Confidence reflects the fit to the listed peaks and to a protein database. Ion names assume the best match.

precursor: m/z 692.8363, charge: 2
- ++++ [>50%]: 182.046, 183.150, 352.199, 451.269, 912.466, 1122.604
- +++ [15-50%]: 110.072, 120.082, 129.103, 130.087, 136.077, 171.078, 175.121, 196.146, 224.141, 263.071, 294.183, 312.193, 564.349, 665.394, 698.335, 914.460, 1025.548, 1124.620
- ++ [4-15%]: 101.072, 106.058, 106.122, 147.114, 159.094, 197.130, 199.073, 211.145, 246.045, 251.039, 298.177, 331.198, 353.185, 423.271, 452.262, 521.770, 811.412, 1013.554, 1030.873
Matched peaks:
y1: 175.121
y5: 698.335
y6: 811.412
y7: 912.466
y8: 1025.548
y9: 1122.604
b2: 263.071
b2-CH4SO: 199.073
b8-CH4SO: 914.460
int PIT-H2O: 294.183
int PIT: 312.193
Q immonium: 101.072
Y immonium: 136.077
Match: DM(+15.99)PITIYQMTR
Certainty: 99%
Other candidates: none in contention
Modified residues: oxidation on M2; Monoisotopic mass: 1383.6527 Da; Error: +3.9 ppm; Cleavages seen: 6 of 10; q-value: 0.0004; From protein: Probable proline--tRNA ligase, mitochondrial (AIM10, P39965); Position in protein: 133-143

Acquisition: Species of origin: Saccharomyces cerevisiae. Experimental condition: material: mitochondria; genotype: wild type; method: Orbitrap Exploris 480, DDA positive mode. Proteins were proteolysed with trypsin. Fragmentation | HCD.